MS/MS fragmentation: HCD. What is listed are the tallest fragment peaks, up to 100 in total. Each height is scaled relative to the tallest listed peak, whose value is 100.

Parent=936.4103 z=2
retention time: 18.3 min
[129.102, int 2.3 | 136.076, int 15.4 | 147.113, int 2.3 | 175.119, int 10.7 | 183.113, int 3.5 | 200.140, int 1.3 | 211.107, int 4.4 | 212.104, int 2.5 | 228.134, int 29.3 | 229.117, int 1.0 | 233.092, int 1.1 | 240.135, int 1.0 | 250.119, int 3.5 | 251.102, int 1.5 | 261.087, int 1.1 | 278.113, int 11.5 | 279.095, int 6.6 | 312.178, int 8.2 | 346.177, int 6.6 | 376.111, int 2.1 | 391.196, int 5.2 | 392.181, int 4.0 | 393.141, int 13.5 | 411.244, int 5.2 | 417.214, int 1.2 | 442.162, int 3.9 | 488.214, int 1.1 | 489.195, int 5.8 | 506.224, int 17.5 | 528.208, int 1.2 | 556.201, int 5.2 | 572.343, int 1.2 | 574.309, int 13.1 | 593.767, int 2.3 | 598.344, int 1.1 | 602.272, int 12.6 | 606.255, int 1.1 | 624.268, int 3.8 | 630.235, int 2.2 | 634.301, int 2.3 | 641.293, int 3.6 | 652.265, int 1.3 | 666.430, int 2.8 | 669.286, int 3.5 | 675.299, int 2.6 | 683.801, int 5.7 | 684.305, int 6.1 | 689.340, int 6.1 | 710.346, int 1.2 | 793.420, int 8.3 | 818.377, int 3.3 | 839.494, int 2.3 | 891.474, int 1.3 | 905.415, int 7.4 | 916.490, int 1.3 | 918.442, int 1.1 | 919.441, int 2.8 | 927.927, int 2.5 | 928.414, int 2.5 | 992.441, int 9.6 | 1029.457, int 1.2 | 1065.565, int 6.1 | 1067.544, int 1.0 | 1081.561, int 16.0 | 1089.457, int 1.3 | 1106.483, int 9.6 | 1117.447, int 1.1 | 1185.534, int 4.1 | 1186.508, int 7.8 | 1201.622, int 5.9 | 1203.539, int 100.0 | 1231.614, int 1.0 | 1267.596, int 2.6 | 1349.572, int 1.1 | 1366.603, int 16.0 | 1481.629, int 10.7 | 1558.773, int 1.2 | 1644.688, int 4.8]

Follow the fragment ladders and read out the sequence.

Precursor m/z 936.4103 at 2+ works out to 1870.806 Da neutral mass.

For the y series, read from the C-terminus and start from water plus a proton (19.018):
y1 175.119: +156.101 = R
y2 312.178: +137.059 = H
y3 411.244: +99.066 = V
y4 574.309: +163.065 = Y
y5 689.340: +115.031 = D
y6 818.377: +129.037 = E
y7 905.415: +87.038 = S
y8 992.441: +87.026 = S
y9 1106.483: +114.042 = N
y10 1203.539: +97.056 = P
y11 1366.603: +163.064 = Y
y12 1481.629: +115.026 = D
y13 1644.688: +163.059 = Y
From the end of the y ladder to the whole peptide (MH+): 227.13 = possibly A + R, or L/I + N, or Q + V

b series (read from the N-terminus; start 1.007, a proton):
b2 228.134: +227.127 = possibly A + R, or L/I + N, or Q + V
b3 391.196: +163.062 = Y
b4 506.224: +115.028 = D
b5 669.286: +163.062 = Y

Putting the steps together: [gap 227.127]YDYPNSSEDYVHR. This is not a full sequence.

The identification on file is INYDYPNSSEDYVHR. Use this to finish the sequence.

IN weighs 227.127, for the gap of 227.127.
Its calculated mass is 1870.812 Da, and the precursor gives 1870.806.

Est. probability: 99%
What each peak is: 1203.539 = y10, 228.134 = b2, 506.224 = b4, 1366.603 = y11, 136.076 = imm. Y, 393.141 = int NYD, 574.309 = y4, 602.272 = y10²⁺, 278.113 = int NY, 175.119 = y1, 1481.629 = y12, 992.441 = y8, 1106.483 = y9, 312.178 = y2, 1186.508 = y10-NH3, 905.415 = y7, 279.095 = int YD, 689.340 = y5, 684.305 = y11²⁺ 13C, 489.195 = b4-NH3, 683.801 = y11²⁺, 391.196 = b3, 411.244 = y3, 556.201 = int NYDY, 1644.688 = y13, 211.107 = b2-NH3, 1185.534 = y10-H2O, 442.162 = int YDY, 641.293 = a5, 669.286 = b5, 250.119 = int NY-CO, 818.377 = y6, 212.104 = int PN, 630.235 = int PNSSED, 251.102 = int YD-CO, 200.140 = a2, 652.265 = b5-NH3, 1089.457 = y9-NH3, 488.214 = b4-H2O, 1349.572 = y11-NH3